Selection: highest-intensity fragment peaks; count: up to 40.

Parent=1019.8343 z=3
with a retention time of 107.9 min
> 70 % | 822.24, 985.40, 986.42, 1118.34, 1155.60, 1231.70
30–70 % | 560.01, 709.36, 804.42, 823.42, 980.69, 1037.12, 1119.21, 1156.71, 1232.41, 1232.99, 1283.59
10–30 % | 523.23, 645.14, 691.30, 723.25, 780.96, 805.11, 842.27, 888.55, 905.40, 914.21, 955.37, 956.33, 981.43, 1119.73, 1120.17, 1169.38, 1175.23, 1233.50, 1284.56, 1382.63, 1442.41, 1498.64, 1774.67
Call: (+229.16)-M(+15.99)QDAITNVINQSDVQGLYLDAGSM(+15.99)GR
P(correct): 0.90
Chemical formula: C124[13C]4H210N35[15N]O46S2; Theoretical neutral mass: 3056.4746 Da; Matched intensity: 71%; Backbone bonds with an ion: 16 of 25; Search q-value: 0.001; Measured neutral mass: 3056.481 Da; Order not shown by the fragments: M1-A4, N7-V8, N10-S12, G22-G25
Assigned peaks: y5 523.23; b8(2+) 560.01; b4 691.30; y7 709.36; b12(2+) 780.96; b5 804.42; y8 822.24; y8 13C 823.42; b6 905.40; y17(2+) 914.21; b16(2+) 980.69; y9 985.40; b17(2+) 1037.12; b18(2+) or b8 1118.34; y11 1155.60; y11 13C 1156.71; b19(2+) or y22-18(2+) 1175.23; b9 1231.70; b20(2+) 1232.99; y12 1283.59; y12 13C 1284.56; y13 1382.63; b25(2+) 1442.41; b14 1774.67

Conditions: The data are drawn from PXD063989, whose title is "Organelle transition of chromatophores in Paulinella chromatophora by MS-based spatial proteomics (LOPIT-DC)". Organism(s): Paulinella chromatophora. The sample: material: cells; channels: 10 differential centrifugation fractions plus whole cell lysate. Proteolysis was carried out with trypsin. MS/MS on Orbitrap Fusion Lumos, fragmentation by CID. Fragment m/z values are accurate only to about 0.5.